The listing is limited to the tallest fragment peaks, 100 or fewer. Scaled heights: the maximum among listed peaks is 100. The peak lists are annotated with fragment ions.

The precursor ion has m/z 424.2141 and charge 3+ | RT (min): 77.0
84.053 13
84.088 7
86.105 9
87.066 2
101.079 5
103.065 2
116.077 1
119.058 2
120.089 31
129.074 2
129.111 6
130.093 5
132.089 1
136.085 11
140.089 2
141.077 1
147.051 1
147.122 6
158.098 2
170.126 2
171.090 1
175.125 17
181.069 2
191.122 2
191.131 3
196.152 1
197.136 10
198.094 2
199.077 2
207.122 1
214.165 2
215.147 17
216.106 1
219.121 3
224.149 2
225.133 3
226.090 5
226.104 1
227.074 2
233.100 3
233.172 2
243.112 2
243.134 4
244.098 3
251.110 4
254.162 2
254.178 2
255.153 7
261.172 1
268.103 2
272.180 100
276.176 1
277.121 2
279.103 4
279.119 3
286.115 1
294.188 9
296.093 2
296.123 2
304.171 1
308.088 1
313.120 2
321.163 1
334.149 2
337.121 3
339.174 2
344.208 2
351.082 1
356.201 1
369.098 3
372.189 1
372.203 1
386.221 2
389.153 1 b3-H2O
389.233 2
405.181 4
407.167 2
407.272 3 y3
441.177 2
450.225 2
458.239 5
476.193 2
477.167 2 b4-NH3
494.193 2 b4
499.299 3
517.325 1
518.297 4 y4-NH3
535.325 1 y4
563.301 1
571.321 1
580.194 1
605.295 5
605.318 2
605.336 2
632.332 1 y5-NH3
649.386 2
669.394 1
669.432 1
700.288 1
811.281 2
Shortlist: {"YDQSQNQLFK": "90%"}
PTMs: none | Formula: C56H83N15O19 | Calculated mass: 1269.5990 Da | Share of listed intensity explained: 3% | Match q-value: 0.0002 | Protein: Aliphatic amidase (amiE, O25067) | Protein positions: 268-277 | Observed mass: 1269.620 Da

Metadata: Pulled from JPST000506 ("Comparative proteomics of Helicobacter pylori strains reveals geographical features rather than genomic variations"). Experimental condition: organism: Helicobacter pylori. Digested with trypsin.